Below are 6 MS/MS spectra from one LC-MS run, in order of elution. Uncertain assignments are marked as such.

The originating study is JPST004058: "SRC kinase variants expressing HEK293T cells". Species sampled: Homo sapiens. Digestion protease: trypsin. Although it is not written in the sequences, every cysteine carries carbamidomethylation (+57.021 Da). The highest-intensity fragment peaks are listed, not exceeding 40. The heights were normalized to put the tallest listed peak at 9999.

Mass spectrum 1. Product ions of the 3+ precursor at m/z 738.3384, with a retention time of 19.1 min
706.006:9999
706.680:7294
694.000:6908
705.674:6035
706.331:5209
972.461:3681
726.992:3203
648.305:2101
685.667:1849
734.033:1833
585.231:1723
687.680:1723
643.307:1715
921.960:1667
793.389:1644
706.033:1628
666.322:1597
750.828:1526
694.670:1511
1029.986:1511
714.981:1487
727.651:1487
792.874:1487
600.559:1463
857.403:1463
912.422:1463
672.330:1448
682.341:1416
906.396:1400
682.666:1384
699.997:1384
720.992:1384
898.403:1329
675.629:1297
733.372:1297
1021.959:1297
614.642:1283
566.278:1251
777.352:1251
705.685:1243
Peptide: ATTGAEETLM[Oxidation]HDQVKPS[Phospho]SSK [very low, 30%] or ATTGAEETLM[Oxidation]HDQVKPSSS[Phospho]K [very low, 30%] or ATTGAEETLM[Oxidation]HDQVKPSS[Phospho]SK [very low, 30%]
What each peak is (best match): 585.231: y5 | 705.674: parent-H3PO4^3 | 706.006: parent-H3PO4^3 isotope | 750.828: b14^2 | 777.352: y13^2 | 792.874: y14-H3PO4^2 | 857.403: y15-H3PO4^2 | 906.396: y15^2

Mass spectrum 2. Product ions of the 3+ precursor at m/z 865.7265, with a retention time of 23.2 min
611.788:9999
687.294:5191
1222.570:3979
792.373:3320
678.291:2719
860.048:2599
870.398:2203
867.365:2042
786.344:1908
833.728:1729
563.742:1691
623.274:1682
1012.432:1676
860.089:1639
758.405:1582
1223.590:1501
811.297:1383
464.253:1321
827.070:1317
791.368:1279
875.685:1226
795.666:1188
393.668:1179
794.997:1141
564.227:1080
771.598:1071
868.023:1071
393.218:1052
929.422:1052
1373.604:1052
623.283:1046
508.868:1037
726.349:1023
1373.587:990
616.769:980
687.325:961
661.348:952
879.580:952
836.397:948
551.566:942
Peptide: RDGEAQEAASETQPLSS[Phospho]PPTAASSK [moderate, 65%] or RDGEAQEAASETQPLS[Phospho]SPPTAASSK [very low, 25%]
What each peak is (best match): 393.668: b7^2 | 563.742: b11-H2O^2 | 564.227: b11-NH3^2 | 611.788: y12^2 | 623.274: b12^2 | 661.348: y7 | 678.291: b13-H2O^2 | 687.294: b13^2 | 726.349: y14^2 | 758.405: y8 | 786.344: b7 | 792.373: b15^2 | 860.048: parent-NH3^3 | 870.398: b17-H3PO4^2 | 1012.432: y10 | 1222.570: y12 | 1373.587: b13

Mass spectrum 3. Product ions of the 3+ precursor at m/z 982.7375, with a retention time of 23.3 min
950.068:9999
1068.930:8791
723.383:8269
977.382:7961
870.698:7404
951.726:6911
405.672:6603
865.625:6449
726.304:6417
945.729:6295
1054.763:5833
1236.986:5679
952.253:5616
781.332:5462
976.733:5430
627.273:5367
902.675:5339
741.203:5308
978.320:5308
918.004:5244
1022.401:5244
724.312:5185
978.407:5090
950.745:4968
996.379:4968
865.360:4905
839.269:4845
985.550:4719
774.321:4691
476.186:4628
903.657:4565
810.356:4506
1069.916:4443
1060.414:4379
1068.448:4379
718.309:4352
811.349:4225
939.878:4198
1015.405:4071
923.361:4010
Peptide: ENTMAENEAGKEEQEGMEES[Phospho]PQSVGR [low, 50%] or ENTMAENEAGKEEQEGMEESPQS[Phospho]VGR [very low, 10%] or something else [low, 40%]
What each peak is (best match): 476.186: b4 | 781.332: b14^2 | 810.356: y7 | 865.360: b16-H2O^2 | 939.878: b17^2 | 950.068: parent-H3PO4^3 | 976.733: parent-H2O^3 | 1060.414: b19-NH3^2 | 1068.448: y9 | 1068.930: b19^2

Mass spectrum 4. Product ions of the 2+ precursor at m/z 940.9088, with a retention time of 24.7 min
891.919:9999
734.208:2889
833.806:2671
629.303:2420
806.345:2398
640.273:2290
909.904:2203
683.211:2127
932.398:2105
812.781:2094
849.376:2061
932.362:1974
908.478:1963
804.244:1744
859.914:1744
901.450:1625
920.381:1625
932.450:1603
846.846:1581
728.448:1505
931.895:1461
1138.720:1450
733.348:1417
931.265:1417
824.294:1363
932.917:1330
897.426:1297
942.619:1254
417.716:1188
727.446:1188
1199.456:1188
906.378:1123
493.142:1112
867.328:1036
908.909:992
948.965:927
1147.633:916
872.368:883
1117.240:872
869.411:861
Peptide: IERPGEGS[Phospho]PM[Oxidation]VDNPMR [low, 40%] or IERPGEGS[Phospho]PMVDNPM[Oxidation]R [very low, 20%] or something else [low, 40%]
What each peak is (best match): 891.919: parent-H3PO4^2 | 906.378: b8 | 908.909: parent-CH4SO^2 | 931.895: parent-H2O^2 | 932.398: parent-NH3^2 | 1199.456: y10

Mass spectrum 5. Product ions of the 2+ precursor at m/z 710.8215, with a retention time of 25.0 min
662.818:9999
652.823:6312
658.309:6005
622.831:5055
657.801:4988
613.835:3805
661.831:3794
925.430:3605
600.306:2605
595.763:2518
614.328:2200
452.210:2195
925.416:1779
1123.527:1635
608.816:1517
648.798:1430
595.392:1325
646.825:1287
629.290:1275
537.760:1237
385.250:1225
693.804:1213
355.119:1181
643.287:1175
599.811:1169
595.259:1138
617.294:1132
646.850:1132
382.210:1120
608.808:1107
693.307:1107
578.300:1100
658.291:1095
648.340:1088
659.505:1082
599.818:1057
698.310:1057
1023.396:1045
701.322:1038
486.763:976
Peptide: HCGLS[Phospho]LSSTPPGK [moderate, 65%] or HCGLSLS[Phospho]STPPGK [very low, 15%] or HCGLSLSS[Phospho]TPPGK [very low, 5%] or something else [very low, 15%]
What each peak is (best match): 355.119: b3 | 661.831: parent-H3PO4^2 | 925.416: b9-H3PO4 | 1023.396: b9 | 1123.527: y11

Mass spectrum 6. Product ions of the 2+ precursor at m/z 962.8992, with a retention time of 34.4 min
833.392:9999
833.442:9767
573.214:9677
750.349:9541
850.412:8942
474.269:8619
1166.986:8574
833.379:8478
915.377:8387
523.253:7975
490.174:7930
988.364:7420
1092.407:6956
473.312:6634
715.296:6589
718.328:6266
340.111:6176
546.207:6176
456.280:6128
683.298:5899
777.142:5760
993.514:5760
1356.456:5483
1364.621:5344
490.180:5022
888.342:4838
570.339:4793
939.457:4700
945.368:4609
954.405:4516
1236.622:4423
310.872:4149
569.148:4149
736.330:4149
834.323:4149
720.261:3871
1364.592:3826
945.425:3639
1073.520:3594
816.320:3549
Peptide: DSSEATGWEEPS[Phospho]PPSIR [moderate, 70%] or DSSEATGWEEPSPPS[Phospho]IR [very low, 20%]
What each peak is (best match): 490.180: b5 | 573.214: b6-H2O | 718.328: y12^2 | 736.330: y6 | 816.320: b8-H2O | 833.392: y7 | 834.323: b8 | 945.368: b9-H2O | 945.425: y8-NH3 | 954.405: parent-NH3^2 | 993.514: y9-H3PO4 | 1092.407: b10 | 1236.622: y11-H3PO4 | 1356.456: b12